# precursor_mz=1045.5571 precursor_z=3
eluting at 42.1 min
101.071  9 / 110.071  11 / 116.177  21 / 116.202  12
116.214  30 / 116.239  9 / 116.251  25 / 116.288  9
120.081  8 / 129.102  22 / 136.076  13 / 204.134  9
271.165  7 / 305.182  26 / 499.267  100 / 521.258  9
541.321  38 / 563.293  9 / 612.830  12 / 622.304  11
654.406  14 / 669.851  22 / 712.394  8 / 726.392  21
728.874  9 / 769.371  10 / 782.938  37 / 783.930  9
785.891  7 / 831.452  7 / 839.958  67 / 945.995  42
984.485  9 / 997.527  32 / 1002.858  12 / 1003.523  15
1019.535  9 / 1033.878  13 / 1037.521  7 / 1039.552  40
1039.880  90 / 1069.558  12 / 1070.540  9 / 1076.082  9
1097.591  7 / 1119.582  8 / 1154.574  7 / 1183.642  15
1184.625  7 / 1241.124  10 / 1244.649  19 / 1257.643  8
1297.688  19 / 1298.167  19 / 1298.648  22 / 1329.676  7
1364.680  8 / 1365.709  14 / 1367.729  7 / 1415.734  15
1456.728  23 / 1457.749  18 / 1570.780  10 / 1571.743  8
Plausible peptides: {"RRLDIPMDQVNLLNPDFLSKFTSETGK": "90%"}
Elemental formula: C138H224N38O43S | Theoretical neutral mass: 3133.6230 Da
Ion assignments: 204.134 y2; 305.182 y3; 521.258 y5; 622.304 y6; 769.371 y7; 984.485 y9; 1097.591 y10; 1244.649 y11; 1456.728 y13; 728.874 y13++; 1570.780 y14; 785.891 y14++; 1069.558 y19++; 1241.124 y22++; 541.321 b4; 271.165 b4++; 654.406 b5; 997.527 b8; 499.267 b8++; 563.293 b9++; 612.830 b10++; 669.851 b11++; 726.392 b12++; 782.938 b13++; 839.958 b14++; 945.995 b16++; 1019.535 b17++; 1076.082 b18++; 1119.582 b19++; 1183.642 b20++; 1415.734 b24++; 129.102 y1-H2O; 831.452 b14-NH3++; 1457.749 b25-NH3++; 1039.552 precursor-H2O+++; 1039.880 precursor-NH3+++; 101.071 immonium Q; 120.081 immonium F

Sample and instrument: The sample originates from Akkermansia muciniphila ATCC BAA-835. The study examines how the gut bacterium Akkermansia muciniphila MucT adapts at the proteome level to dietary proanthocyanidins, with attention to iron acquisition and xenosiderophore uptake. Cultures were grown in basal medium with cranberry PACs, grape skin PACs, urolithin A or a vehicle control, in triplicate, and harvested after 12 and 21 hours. Recorded for this sample: strain: MucT (ATCC BAA-835); material: cells; medium: basal medium; treatment: vehicle control; time: 21 h. Protease: trypsin. Fragment spectra were generated by HCD and measured on Orbitrap Exploris 480.